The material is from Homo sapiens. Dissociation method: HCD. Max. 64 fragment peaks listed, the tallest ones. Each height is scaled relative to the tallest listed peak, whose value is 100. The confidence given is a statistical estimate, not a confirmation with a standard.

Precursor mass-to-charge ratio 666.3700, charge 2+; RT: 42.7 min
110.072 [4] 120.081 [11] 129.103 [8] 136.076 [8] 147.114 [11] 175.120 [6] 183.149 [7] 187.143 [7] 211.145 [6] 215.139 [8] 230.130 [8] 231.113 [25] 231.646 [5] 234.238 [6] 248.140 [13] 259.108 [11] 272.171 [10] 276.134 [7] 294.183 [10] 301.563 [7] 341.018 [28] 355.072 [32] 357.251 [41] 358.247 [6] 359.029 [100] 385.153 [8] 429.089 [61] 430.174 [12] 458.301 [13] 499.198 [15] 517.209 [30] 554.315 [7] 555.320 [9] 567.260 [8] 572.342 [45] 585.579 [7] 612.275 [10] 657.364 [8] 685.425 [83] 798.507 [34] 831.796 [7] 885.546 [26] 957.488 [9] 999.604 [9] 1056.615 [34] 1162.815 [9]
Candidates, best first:
#1 QFGNSIINTPLK - 0.99
Modifications: none
Mass error: +0.7 ppm
Share of listed intensity explained: 50%
Cleavages seen: 8 of 11
Observed mass: 1330.725 Da
Ions assigned: 147.114: y1, 357.251: y3, 458.301: y4, 572.342: y5, 685.425: y6, 798.507: y7, 885.546: y8, 1056.615: y10, 276.134: b2, 129.103: y1-H2O, 555.320: y5-NH3, 259.108: b2-NH3, 430.174: b4-NH3, 517.209: b5-NH3, 957.488: b9-H2O, 248.140: a2, 657.364: parent-H2O++, 183.149: int PL-CO, 211.145: int PL, 120.081: F immonium